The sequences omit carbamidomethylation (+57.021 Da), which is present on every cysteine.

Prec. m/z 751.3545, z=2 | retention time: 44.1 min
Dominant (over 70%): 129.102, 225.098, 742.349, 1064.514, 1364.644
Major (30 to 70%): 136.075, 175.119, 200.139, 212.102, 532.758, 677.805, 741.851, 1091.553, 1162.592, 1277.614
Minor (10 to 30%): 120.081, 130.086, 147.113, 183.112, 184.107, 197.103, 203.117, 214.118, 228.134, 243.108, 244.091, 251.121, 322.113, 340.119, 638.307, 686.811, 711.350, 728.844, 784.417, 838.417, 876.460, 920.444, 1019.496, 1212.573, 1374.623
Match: HSN(deam)ASQSLCEIVR - 99%
Modified residues: deamidation on N3
Formula: C60H100N20O23S
Monoisotopic mass: 1500.6991 Da
Mass error: -3.1 ppm
Share of listed intensity explained: 39%
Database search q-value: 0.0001
From protein: Serine/threonine-protein phosphatase 6 regulatory subunit 3 (Ppp6r3, Q922D4)
Protein positions: 208-220
Neutral mass: 1500.694 Da
Order not shown by the fragments: S5-Q6, S7-V12
Ion assignments:
175.119: y1
197.103: a2
225.098: b2
322.113: b3-H2O
742.349: precursor-H2O++
876.460: y7
1091.553: y9
1162.592: y10
1277.614: y11
1364.644: y12

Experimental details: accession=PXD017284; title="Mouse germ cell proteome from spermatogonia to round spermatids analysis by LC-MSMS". The sample derives from Mus musculus. Digestion was done with trypsin. Acquisition details: instrument Q Exactive HF, fragmentation HCD.